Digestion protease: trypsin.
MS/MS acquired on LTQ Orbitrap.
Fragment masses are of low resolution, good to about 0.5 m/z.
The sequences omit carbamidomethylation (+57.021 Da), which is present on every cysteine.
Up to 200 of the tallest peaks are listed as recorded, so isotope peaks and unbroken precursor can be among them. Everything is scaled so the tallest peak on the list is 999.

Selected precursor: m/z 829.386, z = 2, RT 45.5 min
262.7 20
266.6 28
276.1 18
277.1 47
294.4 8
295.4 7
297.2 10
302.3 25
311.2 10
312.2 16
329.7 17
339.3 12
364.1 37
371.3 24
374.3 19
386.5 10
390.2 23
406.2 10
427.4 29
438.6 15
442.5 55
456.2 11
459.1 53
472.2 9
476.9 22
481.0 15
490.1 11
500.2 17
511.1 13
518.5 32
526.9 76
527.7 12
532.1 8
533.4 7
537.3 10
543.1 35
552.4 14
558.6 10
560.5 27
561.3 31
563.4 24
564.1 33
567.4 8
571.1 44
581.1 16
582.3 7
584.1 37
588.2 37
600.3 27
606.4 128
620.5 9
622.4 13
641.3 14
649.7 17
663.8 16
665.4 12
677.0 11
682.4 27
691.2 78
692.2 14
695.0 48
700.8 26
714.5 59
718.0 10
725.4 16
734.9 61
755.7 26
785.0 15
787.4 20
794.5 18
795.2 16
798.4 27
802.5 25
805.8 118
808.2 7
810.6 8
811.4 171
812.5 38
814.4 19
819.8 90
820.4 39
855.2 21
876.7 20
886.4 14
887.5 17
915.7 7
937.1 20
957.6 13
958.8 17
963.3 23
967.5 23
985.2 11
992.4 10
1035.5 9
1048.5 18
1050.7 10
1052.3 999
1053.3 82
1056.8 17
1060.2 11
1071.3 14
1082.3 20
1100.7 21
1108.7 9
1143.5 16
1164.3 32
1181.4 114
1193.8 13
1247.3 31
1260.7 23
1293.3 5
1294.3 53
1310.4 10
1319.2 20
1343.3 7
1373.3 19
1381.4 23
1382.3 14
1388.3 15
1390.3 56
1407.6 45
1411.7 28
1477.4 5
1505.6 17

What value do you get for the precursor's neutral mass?
1656.757 Da, calculated as (m/z − 1.00728) × 2.

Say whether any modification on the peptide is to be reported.
Yes, the peptide bears a heavy SILAC label on R14.

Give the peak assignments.
b(2): 277.1
b(3): 364.1
b(4)-18: 459.1
b(4): 476.9
y(5)-17: 564.1
b(5)-18: 588.2
b(5): 606.4
y(12)^2+: 691.2
y(6): 695.0
y(13)^2+: 755.7
parent-18^2+: 820.4
b(8): 963.3
y(9): 1052.3
y(9) isotope: 1053.3
y(10)-17: 1164.3
y(10): 1181.4
y(12): 1381.4
y(12) isotope: 1382.3
b(12): 1390.3

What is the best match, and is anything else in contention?
FESLEPEMNNQASR(+6) [99%]

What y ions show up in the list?
y6, y9, y10, y12 and y13.

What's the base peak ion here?
The peak at m/z 1052.3 is the ion y(9), which here means the last 9 residues (PEMNNQASR), charge 1+.

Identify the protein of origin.
Spectrin beta chain, non-erythrocytic 1 (Sptbn1, Q62261), residues 891 to 904.